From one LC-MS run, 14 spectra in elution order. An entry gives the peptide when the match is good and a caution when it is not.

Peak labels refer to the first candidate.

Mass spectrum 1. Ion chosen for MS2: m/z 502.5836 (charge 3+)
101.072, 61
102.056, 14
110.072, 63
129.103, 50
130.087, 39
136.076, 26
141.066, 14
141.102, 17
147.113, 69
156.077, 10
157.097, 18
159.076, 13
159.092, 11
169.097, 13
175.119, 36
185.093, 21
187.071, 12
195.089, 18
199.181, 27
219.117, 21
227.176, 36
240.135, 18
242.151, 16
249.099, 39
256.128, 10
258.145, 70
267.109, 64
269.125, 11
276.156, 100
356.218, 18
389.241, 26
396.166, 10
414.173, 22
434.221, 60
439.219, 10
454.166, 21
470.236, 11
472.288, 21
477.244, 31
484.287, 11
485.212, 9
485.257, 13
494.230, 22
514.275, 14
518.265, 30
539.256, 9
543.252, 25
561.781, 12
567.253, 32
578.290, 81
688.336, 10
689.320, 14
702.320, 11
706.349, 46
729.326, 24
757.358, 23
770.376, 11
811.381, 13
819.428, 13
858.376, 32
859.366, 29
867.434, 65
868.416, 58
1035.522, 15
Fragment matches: y1 (147.113), y7 (770.376), y8 (867.434), y8++ (434.221), y10 (1035.522), y10++ (518.265), y11++ (561.781), b2 (159.076), y1-H2O (129.103), y1-NH3 (130.087), b2-H2O (141.066), b3-H2O (269.125), internal-APA (240.135), internal-SPA (256.128), immonium Q (101.072), immonium E (102.056), immonium H (110.072)
Best hit: ASQPSPAPAEQHGTK
Probability: 90%

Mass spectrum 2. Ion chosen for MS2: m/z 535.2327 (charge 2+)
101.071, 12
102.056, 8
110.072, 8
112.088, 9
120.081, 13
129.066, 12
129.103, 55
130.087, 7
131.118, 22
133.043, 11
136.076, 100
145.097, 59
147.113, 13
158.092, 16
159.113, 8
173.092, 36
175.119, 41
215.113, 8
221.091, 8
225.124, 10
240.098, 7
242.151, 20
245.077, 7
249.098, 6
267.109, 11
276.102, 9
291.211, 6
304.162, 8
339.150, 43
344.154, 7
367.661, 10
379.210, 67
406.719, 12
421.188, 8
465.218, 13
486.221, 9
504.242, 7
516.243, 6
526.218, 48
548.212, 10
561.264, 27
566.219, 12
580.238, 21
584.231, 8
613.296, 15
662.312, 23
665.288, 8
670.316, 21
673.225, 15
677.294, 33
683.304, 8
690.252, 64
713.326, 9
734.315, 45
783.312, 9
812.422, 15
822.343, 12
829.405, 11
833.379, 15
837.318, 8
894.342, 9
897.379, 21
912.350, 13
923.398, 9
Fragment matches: y1 (175.119), y3 (379.210), y6 (783.312), y7 (912.350), b5 (690.252), b6 (837.318), b7 (894.342), y1-NH3 (158.092), y2-NH3 (215.113), b5-NH3 (673.225), parent-NH3++ (526.218), immonium E (102.056), immonium R-NH3 (112.088), immonium F (120.081), immonium C(cam) (133.043)
Best hit: REC[Carbamidomethyl]EDFGR via the M+1 peak
Probability: 99%

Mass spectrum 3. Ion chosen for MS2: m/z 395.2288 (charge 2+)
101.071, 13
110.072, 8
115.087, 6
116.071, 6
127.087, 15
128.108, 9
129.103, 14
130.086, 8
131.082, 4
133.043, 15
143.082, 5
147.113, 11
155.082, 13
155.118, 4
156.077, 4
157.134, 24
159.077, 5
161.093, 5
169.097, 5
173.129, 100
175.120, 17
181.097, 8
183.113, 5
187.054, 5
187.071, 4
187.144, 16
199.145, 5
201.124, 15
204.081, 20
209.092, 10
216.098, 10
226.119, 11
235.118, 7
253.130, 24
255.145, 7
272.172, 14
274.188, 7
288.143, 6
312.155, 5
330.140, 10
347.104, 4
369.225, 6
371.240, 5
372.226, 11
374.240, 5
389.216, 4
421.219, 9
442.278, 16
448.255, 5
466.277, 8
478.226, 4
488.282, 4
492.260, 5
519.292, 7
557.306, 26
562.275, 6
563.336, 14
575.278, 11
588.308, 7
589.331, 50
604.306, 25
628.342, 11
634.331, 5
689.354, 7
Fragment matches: y1 (175.120), y2 (272.172), y3 (369.225), y4 (466.277), y5 (563.336), b2 (226.119), y2-NH3 (255.145), b2-NH3 (209.092), a1 (101.071)
Best hit: QPPPPPR via the M+1 peak
Probability: 60%
Alternative assignments: AGPPPPPR via the M+1 peak (20%); ISTVDVR (5%)

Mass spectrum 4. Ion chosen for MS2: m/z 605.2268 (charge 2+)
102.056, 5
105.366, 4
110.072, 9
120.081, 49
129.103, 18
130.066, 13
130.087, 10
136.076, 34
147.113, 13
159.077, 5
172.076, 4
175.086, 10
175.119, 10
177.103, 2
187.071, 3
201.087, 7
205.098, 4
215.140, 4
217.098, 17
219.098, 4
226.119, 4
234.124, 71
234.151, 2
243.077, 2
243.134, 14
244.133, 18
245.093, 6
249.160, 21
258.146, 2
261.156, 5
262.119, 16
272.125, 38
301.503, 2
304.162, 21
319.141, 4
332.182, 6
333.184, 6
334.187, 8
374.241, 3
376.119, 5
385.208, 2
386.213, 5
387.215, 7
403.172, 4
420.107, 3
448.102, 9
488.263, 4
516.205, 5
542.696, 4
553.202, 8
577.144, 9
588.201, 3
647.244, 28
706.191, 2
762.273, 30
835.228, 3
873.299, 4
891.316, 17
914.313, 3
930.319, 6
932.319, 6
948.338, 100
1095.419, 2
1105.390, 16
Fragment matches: y1 (175.119), y2 (304.162), y4 (516.205), y5 (647.244), y6 (762.273), y7 (891.316), y8 (948.338), b2 (262.119), b3 (319.141), y7-H2O (873.299), y8-H2O (930.319), b2-NH3 (245.093), a2 (234.124), internal-GE-CO (159.077), internal-FG-CO (177.103), internal-GE (187.071), internal-FG (205.098), internal-EDM (376.119), immonium E (102.056), immonium F (120.081)
Best hit: NFGEDMDD[Dehydrated]ER
Probability: 45%
Alternative assignments: NFGEDMD[Dehydrated]DER (45%)

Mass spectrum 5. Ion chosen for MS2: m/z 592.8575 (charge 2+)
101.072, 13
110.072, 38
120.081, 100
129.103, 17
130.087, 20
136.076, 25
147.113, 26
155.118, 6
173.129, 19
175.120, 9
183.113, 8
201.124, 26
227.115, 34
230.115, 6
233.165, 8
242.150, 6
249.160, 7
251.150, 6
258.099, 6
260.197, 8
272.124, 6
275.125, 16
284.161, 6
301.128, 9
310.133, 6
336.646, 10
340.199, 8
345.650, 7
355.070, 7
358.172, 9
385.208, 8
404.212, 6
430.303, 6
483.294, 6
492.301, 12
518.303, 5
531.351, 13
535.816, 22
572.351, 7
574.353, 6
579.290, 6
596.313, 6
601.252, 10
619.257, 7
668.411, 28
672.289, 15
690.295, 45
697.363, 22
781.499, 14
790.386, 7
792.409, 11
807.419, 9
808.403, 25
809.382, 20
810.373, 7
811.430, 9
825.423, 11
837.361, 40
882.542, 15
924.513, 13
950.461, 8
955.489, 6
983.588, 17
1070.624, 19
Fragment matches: y1 (147.113), y2 (260.197), y4 (430.303), y5 (531.351), y6 (668.411), y7 (781.499), y8 (882.542), y9 (983.588), y9++ (492.301), y10 (1070.624), y10++ (535.816), b2 (201.124), b8 (811.430), b9 (924.513), y1-H2O (129.103), y1-NH3 (130.087), y9-H2O++ (483.294), b2-H2O (183.113), b3-H2O (284.161), b4-H2O (385.208), a2 (173.129), immonium H (110.072)
Best hit: ISTTLHTGLIK via the M+1 peak
Probability: 99%

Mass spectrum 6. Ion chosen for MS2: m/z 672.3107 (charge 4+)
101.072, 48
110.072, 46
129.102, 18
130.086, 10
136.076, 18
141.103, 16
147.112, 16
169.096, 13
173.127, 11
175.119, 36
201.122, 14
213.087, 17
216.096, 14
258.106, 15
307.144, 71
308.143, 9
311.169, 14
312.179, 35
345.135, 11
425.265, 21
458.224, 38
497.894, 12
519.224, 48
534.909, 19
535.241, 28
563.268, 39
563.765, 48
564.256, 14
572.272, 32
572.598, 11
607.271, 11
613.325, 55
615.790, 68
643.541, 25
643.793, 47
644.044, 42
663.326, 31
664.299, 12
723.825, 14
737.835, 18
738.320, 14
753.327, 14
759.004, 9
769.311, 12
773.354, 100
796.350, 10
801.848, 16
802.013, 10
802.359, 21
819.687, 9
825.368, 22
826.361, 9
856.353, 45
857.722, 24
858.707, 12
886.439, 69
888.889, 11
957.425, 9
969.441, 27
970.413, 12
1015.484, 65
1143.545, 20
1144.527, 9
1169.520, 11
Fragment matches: y1 (147.112), y2 (307.144), y4 (519.224), y6 (769.311), y7 (856.353), y8 (969.441), y14++ (888.889), y15++ (957.425), y20+++ (825.368), y21+++ (857.722), y21++++ (643.541), b14+++ (572.598), y1-H2O (129.102), y1-NH3 (130.086), immonium Q (101.072), immonium H (110.072), immonium Y (136.076), y21++++ isotope (643.793), y21++++ 2nd isotope (644.044)
Best hit: IPAEC[Carbamidomethyl]SIHHELYHQISSYPDC[Carbamidomethyl]K via the M+2 peak
Probability: 85%

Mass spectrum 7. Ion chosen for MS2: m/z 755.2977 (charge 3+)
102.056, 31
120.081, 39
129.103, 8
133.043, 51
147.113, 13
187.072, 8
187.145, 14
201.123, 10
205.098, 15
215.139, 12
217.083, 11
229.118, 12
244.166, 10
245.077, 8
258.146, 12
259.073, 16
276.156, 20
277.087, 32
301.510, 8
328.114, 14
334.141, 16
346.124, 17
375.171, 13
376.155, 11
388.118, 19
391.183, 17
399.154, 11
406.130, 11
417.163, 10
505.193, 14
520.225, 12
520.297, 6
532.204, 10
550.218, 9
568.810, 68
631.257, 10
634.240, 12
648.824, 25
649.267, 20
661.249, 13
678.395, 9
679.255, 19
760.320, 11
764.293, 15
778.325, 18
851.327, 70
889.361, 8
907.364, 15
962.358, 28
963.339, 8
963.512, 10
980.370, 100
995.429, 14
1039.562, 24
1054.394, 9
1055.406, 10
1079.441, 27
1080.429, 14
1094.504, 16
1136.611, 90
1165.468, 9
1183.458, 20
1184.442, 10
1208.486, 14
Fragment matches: y1 (147.113), y2 (276.156), y3 (391.183), y4 (520.225), y5 (649.267), y6 (764.293), y7 (851.327), y8 (980.370), y9 (1079.441), y10 (1208.486), b2 (205.098), b3 (334.141), b5 (550.218), b6 (679.255), b7 (778.325), b8 (907.364), b9 (1054.394), b10 (1183.458), y1-H2O (129.103), y2-H2O (258.146), y5-H2O (631.257), y7-H2O++ (417.163), y8-H2O (962.358), y8-NH3 (963.339), b5-H2O (532.204), b6-H2O (661.249), b7-H2O (760.320), b8-H2O (889.361), internal-GE (187.072), internal-EV-CO (201.123), internal-ES (217.083), internal-EV (229.118), internal-DE (245.077), internal-EM[Oxidation]-H2O (259.073), internal-EM[Oxidation] (277.087), internal-ESE-H2O (328.114), internal-ESE (346.124), internal-VEM[Oxidation] (376.155), internal-EM[Oxidation]E-H2O (388.118), internal-EM[Oxidation]E (406.130), internal-EVEM[Oxidation] (505.193), immonium E (102.056), immonium F (120.081), b9 isotope (1055.406)
Best hit: FGESEEVEM[Oxidation]EVESDEEDEK via the M+2 peak
Probability: 99%

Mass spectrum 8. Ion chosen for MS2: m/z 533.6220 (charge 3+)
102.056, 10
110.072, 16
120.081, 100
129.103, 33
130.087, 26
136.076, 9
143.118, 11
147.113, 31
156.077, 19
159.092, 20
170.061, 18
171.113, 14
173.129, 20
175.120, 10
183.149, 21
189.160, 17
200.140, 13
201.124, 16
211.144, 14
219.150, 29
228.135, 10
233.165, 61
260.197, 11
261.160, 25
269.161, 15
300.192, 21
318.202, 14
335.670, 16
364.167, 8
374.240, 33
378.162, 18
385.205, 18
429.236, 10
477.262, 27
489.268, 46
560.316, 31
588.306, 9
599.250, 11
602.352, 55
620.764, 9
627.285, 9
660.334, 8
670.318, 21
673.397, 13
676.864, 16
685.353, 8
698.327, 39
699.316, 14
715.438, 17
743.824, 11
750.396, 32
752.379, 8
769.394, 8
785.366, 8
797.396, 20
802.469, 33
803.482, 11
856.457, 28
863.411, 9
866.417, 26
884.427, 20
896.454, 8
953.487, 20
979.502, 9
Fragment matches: y1 (147.113), y2 (260.197), y4 (374.240), y5 (489.268), y6 (602.352), y7 (715.438), y8 (802.469), y13++ (676.864), y14++ (750.396), b5 (627.285), b6 (698.327), b7 (797.396), b8 (884.427), y1-H2O (129.103), y1-NH3 (130.087), y3-NH3 (300.192), b8-H2O (866.417), b9-H2O (979.502), a2 (219.150), internal-AV-CO (143.118), internal-AV (171.113), internal-SL-CO (173.129), internal-SL (201.124), internal-GGL (228.135), internal-SLLD (429.236), immonium E (102.056), immonium H (110.072), immonium F (120.081)
Best hit: VFGH[Carbamidomethyl]EAVSLLDGGLK
Probability: 60%
Alternative assignments: VFGHE[Carbamidomethyl]AVSLLDGGLK (15%)

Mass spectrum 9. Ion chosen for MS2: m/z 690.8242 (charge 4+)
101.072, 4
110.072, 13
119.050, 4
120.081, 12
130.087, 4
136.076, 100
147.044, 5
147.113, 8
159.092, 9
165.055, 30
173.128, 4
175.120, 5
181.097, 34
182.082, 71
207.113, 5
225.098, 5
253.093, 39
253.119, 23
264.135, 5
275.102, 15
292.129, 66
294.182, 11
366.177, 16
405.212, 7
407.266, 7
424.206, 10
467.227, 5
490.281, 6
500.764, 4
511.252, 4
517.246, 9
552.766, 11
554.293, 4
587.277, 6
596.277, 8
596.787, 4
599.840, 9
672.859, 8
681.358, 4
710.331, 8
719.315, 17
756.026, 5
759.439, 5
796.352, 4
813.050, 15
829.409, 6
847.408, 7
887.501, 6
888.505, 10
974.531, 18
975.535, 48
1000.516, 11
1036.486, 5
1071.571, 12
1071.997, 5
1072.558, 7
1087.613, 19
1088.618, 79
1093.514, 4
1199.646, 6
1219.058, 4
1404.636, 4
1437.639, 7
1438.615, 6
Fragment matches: y1 (182.082), y2 (253.119), b2 (253.093), b3 (366.177), b4 (467.227), b8 (847.408), b8++ (424.206), b9++ (517.246), b10++ (552.766), b11++ (596.277), b13++ (719.315), b15++ (796.352), b21+++ (756.026), b23+++ (813.050), b11-H2O++ (587.277), a2 (225.098), internal-PGVVH (490.281), internal-PELNG (511.252), immonium H (110.072), immonium Y (136.076), immonium W (159.092)
Best hit: DHLTAATHWASMDPGVVHPELNGAAY
Probability: 99%

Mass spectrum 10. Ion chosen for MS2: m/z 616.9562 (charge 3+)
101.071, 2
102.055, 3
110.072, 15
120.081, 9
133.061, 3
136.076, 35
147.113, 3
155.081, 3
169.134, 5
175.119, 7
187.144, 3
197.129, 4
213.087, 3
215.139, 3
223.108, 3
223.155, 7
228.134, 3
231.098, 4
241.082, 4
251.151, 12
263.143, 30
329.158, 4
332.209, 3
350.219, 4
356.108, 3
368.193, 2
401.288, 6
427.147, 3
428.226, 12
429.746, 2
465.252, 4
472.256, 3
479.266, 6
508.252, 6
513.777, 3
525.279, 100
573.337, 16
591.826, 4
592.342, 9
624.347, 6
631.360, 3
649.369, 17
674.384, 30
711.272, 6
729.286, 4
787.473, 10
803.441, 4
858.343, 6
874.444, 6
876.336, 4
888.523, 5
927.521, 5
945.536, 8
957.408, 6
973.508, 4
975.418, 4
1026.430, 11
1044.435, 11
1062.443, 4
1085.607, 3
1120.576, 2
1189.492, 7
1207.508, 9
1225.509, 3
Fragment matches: y1 (175.119), y3 (329.158), y4 (428.226), y5 (525.279), y5++ (263.143), y6 (624.347), y8 (874.444), y9 (973.508), y10 (1120.576), b6 (729.286), b8 (975.418), b9 (1062.443), b10 (1225.509), y5-NH3 (508.252), b2-H2O (241.082), b3-H2O (356.108), b4-H2O (427.147), b6-H2O (711.272), b7-H2O (858.343), b8-H2O (957.408), b9-H2O (1044.435), b10-H2O (1207.508), a1 (102.055), a2 (231.098), internal-VP-CO (169.134), internal-VP (197.129), immonium H (110.072), immonium F (120.081), immonium Y (136.076)
Best hit: EEDAFHFVSYVPVN[Ammonia-loss]GR
Probability: 70%

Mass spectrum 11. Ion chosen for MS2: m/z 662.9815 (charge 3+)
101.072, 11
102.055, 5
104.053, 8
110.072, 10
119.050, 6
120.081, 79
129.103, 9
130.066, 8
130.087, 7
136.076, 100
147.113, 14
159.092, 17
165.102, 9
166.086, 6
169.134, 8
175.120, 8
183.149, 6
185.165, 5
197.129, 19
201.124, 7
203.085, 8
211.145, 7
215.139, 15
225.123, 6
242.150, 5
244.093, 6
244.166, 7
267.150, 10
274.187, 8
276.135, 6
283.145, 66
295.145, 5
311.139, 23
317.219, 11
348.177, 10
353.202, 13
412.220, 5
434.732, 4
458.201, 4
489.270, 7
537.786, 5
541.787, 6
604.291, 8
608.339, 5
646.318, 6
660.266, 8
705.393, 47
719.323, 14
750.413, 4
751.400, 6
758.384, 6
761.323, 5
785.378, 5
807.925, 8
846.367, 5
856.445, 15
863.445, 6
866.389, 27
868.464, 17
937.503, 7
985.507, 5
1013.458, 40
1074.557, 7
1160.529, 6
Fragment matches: y1 (147.113), y6 (608.339), y7 (705.393), y7++ (353.202), y8 (868.464), y8++ (434.732), b2 (203.085), b6 (660.266), y1-H2O (129.103), y1-NH3 (130.087), internal-PTAAA (412.220), immonium Q (101.072), immonium M (104.053), immonium F (120.081), immonium Y (136.076), immonium W (159.092)
Best hit: MAVDQDWSSVYPTAAAFK
Probability: 90%

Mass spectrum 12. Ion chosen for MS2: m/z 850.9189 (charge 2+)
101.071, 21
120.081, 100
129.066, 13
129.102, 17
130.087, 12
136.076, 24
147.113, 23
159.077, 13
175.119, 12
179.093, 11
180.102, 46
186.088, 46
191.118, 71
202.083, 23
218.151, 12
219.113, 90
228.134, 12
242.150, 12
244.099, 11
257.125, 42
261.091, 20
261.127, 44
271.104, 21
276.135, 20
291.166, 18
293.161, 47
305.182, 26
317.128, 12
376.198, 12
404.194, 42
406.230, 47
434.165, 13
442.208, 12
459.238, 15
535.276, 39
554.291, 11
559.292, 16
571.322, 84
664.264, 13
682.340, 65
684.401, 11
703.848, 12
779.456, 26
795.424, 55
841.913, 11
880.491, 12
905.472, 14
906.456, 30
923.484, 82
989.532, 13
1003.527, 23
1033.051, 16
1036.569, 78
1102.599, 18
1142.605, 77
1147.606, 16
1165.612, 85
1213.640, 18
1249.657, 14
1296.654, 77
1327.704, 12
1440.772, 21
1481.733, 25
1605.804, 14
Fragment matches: y1 (147.113), y2 (218.151), y3 (305.182), y4 (406.230), y5 (535.276), y6 (682.340), y7 (795.424), y8 (923.484), y9 (1036.569), y10 (1165.612), y11 (1296.654), y13 (1481.733), b2 (219.113), b3 (276.135), b4 (404.194), y1-H2O (129.102), y1-NH3 (130.087), y8-H2O (905.472), y8-NH3 (906.456), y10-H2O (1147.606), y12-H2O++ (703.848), a2 (191.118), a4 (376.198), parent-NH3++ (841.913), internal-AG (129.066), internal-SA (159.077), internal-GQ (186.088), internal-IQ (242.150), internal-AGQ (257.125), internal-ME (261.091), internal-GQM (317.128), immonium Q (101.071), immonium F (120.081)
Best hit: FAGQMEIQLFETSAK via the M+1 peak
Probability: 99%

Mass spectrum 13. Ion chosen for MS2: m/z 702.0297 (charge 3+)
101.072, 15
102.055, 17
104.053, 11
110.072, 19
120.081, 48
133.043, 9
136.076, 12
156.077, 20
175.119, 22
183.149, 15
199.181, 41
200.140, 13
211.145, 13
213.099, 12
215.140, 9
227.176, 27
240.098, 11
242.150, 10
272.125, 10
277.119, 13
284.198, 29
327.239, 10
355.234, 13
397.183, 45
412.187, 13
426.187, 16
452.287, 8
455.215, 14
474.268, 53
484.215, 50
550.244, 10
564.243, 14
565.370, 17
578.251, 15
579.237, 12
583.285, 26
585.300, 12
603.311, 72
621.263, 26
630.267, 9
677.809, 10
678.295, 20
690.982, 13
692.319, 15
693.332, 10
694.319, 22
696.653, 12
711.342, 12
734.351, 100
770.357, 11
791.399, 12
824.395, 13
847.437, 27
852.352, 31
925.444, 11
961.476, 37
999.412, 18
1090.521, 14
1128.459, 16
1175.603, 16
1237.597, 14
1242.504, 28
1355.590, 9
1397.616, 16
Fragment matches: y1 (156.077), y2 (213.099), y4 (397.183), y5 (484.215), y6 (583.285), y7 (711.342), y14++ (770.357), b2 (227.176), b3 (284.198), b4 (355.234), b5 (452.287), b6 (565.370), y7-H2O (693.332), y7-NH3 (694.319), a2 (199.181), a4 (327.239), internal-LGA (242.150), internal-SPS (272.125), internal-PLED (455.215), immonium Q (101.072), immonium E (102.055), immonium H (110.072), immonium C(cam) (133.043)
Best hit: LLGAPLPLEDC[Carbamidomethyl]TLQVSPSGH
Probability: 99%

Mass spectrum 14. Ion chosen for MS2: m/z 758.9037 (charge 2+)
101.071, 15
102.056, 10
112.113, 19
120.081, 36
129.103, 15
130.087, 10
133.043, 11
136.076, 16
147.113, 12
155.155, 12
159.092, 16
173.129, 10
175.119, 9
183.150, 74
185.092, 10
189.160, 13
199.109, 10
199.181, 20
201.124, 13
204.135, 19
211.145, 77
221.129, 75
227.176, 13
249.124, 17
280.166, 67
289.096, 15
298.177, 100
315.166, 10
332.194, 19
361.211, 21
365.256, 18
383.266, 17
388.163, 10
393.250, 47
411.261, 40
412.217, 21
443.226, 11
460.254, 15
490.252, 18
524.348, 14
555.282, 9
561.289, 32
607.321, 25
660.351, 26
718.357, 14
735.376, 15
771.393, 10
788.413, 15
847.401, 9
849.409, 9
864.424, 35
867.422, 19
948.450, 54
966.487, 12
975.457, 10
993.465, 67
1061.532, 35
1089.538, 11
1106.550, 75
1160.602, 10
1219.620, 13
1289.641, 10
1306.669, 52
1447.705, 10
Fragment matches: y1 (147.113), y2 (204.135), y3 (332.194), y4 (460.254), y5 (607.321), y6 (735.376), y7 (864.424), y8 (993.465), y9 (1106.550), y11 (1306.669), b2 (211.145), b3 (298.177), b4 (411.261), b5 (524.348), y1-H2O (129.103), y1-NH3 (130.087), y3-NH3 (315.166), y4-NH3 (443.226), y6-NH3 (718.357), y7-NH3 (847.401), y8-H2O (975.457), y11-NH3 (1289.641), b3-H2O (280.166), b4-H2O (393.250), a1 (112.113), a2 (183.150), a4 (383.266), internal-SI-CO (173.129), internal-IL-CO (199.181), internal-SI (201.124), internal-IL (227.176), immonium Q (101.071), immonium E (102.056), immonium F (120.081)
Best hit: [Delta:H(2)C(2)]-IASILEEQFQQGK
Probability: 90%

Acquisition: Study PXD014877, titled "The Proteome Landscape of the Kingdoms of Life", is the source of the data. A survey of the proteomes of about 100 taxonomically diverse organisms from all kingdoms of life (bacteria, archaea, protists, fungi, plants, animals), measured with one standardized workflow using a microstructured chromatography column. Eukaryotic digests were split into 8 high-pH reversed-phase fractions, while prokaryotes were measured as single runs. The data are used to compare proteome composition across species and to train peptide property prediction. The sample was digested using trypsin. Fragmentation by HCD; spectra measured on Q Exactive.